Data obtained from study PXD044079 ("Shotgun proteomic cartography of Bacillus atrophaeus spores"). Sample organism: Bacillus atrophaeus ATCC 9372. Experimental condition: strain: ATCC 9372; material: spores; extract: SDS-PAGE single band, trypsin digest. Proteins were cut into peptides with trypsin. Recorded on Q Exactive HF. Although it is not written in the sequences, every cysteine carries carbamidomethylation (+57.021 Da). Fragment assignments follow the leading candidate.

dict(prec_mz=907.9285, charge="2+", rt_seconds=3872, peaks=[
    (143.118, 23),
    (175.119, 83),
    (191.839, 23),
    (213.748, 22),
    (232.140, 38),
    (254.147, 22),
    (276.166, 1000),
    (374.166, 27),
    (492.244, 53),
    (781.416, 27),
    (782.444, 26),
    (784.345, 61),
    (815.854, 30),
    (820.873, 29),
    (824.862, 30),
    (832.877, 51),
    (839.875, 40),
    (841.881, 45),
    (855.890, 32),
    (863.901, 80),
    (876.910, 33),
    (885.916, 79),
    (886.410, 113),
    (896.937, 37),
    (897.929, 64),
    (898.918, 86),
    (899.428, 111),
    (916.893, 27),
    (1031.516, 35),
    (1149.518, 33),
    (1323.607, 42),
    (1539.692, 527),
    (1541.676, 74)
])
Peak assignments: {"y1 +R": 175.119, "y2 +T": 276.166, "y4 +TD": 492.244, "y6 +YE": 784.345, "b8": 781.416, "b10 +VE(+21.98)": 1031.516, "b12 +YE": 1323.607, "b14 +TD": 1539.692, "b15²⁺ +T": 820.873, "y3-NH3": 374.166, "b3-H2O": 254.147, "a2": 143.118, "prec-H2O²⁺": 898.918, "prec-H2O²⁺ iso1": 899.428}
Best hit: GITISTAHVEYETDTR, carrying a sodium ion in place of a proton (+21.982 Da) at an undetermined site
Match confidence: toss-up
Observed mass: 1813.842 Da